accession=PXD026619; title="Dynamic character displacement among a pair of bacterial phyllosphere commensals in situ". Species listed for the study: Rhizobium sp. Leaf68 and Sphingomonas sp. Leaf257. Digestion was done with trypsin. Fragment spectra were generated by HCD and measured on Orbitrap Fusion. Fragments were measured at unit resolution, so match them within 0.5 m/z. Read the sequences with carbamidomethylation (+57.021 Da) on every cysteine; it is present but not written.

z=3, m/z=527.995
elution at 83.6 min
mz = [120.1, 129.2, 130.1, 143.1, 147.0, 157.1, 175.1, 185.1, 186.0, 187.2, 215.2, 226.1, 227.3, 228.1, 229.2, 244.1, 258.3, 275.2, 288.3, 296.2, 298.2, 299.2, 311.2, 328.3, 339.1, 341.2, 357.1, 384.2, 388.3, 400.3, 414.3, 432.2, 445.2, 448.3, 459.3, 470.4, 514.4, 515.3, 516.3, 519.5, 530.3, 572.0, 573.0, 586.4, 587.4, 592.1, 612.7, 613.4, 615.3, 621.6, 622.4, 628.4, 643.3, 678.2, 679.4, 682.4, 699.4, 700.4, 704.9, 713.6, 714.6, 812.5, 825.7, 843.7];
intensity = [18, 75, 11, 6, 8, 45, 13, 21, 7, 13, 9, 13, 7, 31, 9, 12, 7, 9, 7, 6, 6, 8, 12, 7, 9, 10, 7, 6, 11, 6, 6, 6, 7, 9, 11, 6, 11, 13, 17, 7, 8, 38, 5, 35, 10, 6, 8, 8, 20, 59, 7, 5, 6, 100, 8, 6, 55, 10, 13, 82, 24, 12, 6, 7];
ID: [+43.0058]-LALVDANKVVAAVKK
Estimated probability: 0.85
Other candidates: another sequence or form, 0.15
Theoretical neutral mass: 1580.9614 Da
Intensity explained: 49%
Cleavages seen: 10 of 14
Precursor neutral mass: 1580.963 Da
What each peak is: 678.2 -> y13^2, 713.6 -> y14^2, 129.2 -> a1 or y1-18, 621.6 -> y12^2, 157.1 -> b1, 572.0 -> y11^2, 228.1 -> b2, 615.3 -> y6, 516.3 -> y5, 514.4 -> y10^2, 341.2 -> b3, 275.2 -> y2, 147.0 -> y1, 445.2 -> y4